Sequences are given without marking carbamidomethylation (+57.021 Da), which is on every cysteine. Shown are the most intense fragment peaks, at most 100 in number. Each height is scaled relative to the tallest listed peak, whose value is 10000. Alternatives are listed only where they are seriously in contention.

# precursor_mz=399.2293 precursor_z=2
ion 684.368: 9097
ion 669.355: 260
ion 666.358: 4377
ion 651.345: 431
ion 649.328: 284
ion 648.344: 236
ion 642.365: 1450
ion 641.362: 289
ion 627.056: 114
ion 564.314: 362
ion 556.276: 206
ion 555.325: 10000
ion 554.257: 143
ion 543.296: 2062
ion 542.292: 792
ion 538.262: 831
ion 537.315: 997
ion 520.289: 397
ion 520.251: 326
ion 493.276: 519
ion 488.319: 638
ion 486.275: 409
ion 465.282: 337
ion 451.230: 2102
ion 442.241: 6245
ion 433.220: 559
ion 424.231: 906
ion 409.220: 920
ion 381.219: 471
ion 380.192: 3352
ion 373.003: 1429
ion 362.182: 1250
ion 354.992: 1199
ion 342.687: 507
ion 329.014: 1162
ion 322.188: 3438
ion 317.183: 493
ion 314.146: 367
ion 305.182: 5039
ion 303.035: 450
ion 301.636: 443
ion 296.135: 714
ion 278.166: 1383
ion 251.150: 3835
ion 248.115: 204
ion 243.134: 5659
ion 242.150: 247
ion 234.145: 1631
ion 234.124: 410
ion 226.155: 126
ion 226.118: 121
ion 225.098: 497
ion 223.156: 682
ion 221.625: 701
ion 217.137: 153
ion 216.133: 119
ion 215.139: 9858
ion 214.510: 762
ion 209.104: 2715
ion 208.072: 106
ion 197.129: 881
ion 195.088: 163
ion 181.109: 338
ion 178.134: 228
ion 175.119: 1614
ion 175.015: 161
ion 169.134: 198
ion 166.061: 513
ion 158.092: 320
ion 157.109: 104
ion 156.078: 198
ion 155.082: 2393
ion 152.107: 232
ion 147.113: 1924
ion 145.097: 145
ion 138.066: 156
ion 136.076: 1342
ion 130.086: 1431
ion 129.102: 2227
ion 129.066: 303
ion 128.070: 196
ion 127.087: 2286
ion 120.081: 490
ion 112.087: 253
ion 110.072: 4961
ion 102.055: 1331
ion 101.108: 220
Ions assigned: y1 = 147.113, y2 = 234.145, y3 = 305.182, y4 = 442.241, y4^2+ = 221.625, y5 = 555.325, y5^2+ = 278.166, y6 = 684.368, y6^2+ = 342.687, b2 = 243.134, b4 = 493.276, b5 = 564.314, b6 = 651.345, y1-H2O = 129.102, y1-NH3 = 130.086, y2-H2O = 216.133, y4-H2O = 424.231, y5-H2O = 537.315, y6-H2O = 666.358, a2 = 215.139, a4 = 465.282, int(HA-CO) = 181.109, int(HA) = 209.104, int(LH-CO) = 223.156, int(LH) = 251.150, int(HAS) = 296.135, int(LHA) = 322.188, int(ELH-H2O) = 362.182, int(ELH) = 380.192, int(LHAS) = 409.220, int(ELHA) = 451.230, imm. K = 101.108, imm. E = 102.055, imm. H = 110.072
Top candidate: LELHASK
Confidence in the match: 98%
Mods: none; Monoisotopic mass: 796.4443 Da; Precursor mass error: -0.3 ppm; Matched intensity: 75%; Backbone bonds with an ion: 6 of 6; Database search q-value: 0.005; Measured neutral mass: 796.444 Da; Order not fixed by the main ion series: none

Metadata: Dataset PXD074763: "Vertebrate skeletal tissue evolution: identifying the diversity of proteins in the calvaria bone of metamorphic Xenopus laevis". The specimen is from Xenopus laevis. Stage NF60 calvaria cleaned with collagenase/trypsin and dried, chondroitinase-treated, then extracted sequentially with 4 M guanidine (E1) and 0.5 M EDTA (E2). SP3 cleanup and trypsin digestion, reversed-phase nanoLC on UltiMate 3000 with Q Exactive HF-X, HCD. The proteins underwent trypsin digestion. Recorded on Q Exactive HF-X. Where isotope peaks gave a fragment's charge, it was converted to its singly charged m/z.